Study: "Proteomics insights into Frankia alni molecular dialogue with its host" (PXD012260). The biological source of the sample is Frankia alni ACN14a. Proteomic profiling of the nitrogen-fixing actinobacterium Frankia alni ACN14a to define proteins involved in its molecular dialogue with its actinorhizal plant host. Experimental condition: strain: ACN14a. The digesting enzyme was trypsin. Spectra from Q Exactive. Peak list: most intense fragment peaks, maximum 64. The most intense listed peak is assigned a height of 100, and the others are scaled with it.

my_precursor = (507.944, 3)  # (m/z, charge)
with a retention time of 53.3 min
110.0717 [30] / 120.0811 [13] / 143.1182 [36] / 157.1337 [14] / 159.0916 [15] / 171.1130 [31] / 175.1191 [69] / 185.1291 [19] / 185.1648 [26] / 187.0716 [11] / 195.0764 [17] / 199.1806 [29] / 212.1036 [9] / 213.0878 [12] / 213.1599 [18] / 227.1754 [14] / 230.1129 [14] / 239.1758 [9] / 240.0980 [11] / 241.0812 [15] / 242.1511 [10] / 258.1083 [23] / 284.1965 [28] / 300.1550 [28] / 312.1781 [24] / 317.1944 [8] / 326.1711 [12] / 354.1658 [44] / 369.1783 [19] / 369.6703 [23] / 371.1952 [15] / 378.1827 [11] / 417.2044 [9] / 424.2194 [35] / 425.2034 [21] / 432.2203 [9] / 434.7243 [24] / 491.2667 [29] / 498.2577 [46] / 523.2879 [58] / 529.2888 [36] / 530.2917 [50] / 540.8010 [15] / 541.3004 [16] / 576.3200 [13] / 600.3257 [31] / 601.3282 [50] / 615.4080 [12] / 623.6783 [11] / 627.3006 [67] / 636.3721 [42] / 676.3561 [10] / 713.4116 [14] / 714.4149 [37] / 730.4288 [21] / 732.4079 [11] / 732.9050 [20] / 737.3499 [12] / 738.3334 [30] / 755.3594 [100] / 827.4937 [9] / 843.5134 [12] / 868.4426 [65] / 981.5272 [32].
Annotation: 110.07: H immonium; 143.12: internal-AV-CO; 157.13: internal-LA-CO; 159.09: W immonium; 171.11: internal-AV; 175.12: y1; 185.13: internal-LA; 185.16: internal-VL-CO; 199.18: internal-LL-CO; 213.16: internal-VL; 227.18: internal-LL; 230.11: a2; 240.10: b2-H2O; 241.08: b2-NH3; 242.15: internal-LQ; 258.11: b2; 284.20: internal-LAV; 312.18: y2; 354.17: b3-NH3; 369.18: y5-H2O 2+; 369.67: y5-NH3 2+; 371.20: b3; 378.18: y5 2+; 424.22: b4-H2O; 425.20: b4-NH3; 434.72: y6 2+; 491.27: y7 2+; 498.26: y3; 523.29: b5-H2O; 540.80: y8 2+; 541.30: b5; 576.32: y9 2+; 627.30: y4; 636.37: b6-H2O; 737.35: y5-H2O; 738.33: y5-NH3; 755.36: y5; 868.44: y6; 981.53: y7
Rank 1: QELAVLLQEWHR (near certain)
PTMs: none; Calculated monoisotopic mass: 1520.8100 Da; Explained intensity: 71%; Backbone bonds with an ion: 10 of 11; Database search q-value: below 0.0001; Protein match: Cytochrome P450 (FRAAL4113, Q0RIB5); Protein positions: 348-359; Organism: Frankia alni
Likely interfering peptide: ADLLAPWAR/2 at m/z 506.78, with 187.07: b2; 300.16: b3; 529.29: y4; 600.33: y5; 713.41: y6